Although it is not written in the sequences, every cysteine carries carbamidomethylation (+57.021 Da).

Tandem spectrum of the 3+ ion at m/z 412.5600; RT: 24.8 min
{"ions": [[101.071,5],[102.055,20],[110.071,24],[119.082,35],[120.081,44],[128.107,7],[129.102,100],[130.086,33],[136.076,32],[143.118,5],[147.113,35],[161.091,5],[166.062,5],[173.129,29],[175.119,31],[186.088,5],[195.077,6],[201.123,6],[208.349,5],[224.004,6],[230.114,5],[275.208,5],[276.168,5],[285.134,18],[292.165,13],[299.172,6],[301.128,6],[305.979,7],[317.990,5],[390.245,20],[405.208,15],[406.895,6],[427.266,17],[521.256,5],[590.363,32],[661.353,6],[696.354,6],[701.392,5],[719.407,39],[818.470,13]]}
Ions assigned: y1 = 175.119 | y3 = 390.245 | y5 = 590.363 | y6 = 719.407 | y7 = 818.470 | b2 = 230.114 | y6-H2O = 701.392 | imm. Q = 101.071 | imm. E = 102.055
Candidate peptides:
#1 TQSTVESLSKR (prob. 0.99)
Formula: C50H90N16O20
Calculated monoisotopic mass: 1234.6517 Da
Mass error: +5.2 ppm
Matched intensity: 25%
Bonds covered: 6 of 10
Neutral mass: 1234.658 Da

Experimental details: Taxonomy: Homo sapiens. The sample: run type: fraction series; material: kidney cortex biopsy, pooled; fraction: gel slice 13. Protein digestion was performed with trypsin. Measured on Q Exactive HF.